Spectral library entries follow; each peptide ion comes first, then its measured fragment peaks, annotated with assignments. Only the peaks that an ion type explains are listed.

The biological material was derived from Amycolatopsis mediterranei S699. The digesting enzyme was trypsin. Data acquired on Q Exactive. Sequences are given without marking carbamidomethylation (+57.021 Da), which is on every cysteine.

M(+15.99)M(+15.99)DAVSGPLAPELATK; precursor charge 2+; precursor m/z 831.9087
(129.10 88) y1-H2O / (295.08 169) b2 / (410.10 326) b3 / (417.14 124) b4-CH4SO / (432.28 135) y4 / (481.14 619) b4
(516.21 104) b5-CH4SO / (580.21 119) b5 / (658.38 867) y6 / (729.41 113) y7 / (939.54 159) y9 / (996.56 384) y10
(1083.60 999) y11 / (1253.72 117) y13
Assignment confidence: 99%

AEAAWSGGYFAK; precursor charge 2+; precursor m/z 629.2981
(101.11 45) immonium K / (102.06 205) immonium E / (115.09 102) internal AA-CO / (120.08 117) immonium F / (129.10 531) y1-H2O / (130.09 84) y1-NH3
(136.08 177) immonium Y / (143.08 82) internal AA / (147.11 165) y1 / (159.09 236) immonium W / (173.09 554) a2 / (200.14 110) y2-H2O
(201.09 999) b2 / (201.12 81) y2-NH3 / (218.15 97) y2 / (272.12 599) b3 / (315.17 100) a4 / (343.16 129) b4
(365.22 131) y3 / (449.71 78) y8-NH3²⁺ / (528.28 45) y4 / (585.30 43) y5 / (642.32 273) y6 / (729.36 581) y7
(915.44 473) y8 / (986.47 266) y9 / (1057.50 271) y10
Assignment confidence: 99%